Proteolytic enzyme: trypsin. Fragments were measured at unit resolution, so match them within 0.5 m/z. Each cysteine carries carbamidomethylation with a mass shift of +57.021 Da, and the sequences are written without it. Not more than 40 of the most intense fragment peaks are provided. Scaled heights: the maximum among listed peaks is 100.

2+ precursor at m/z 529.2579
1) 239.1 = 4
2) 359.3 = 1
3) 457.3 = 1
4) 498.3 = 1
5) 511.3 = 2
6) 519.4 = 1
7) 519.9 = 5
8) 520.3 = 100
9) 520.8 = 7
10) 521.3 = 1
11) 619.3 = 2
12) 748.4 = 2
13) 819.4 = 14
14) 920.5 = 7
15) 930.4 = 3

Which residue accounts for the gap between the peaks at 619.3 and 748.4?
They sit 129.1 apart, and that matches glutamate (E) (residue mass 129.0).

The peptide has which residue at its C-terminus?
Arginine, i.e. R.

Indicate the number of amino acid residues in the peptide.
Its length is 9 residues.

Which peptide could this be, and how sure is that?
HTAEMEALR (0.99)

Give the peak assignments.
359.3 is y3, 619.3 is y5, 748.4 is y6, 819.4 is y7, 920.5 is y8, 239.1 is b2, 520.3 is precursor-H2O²⁺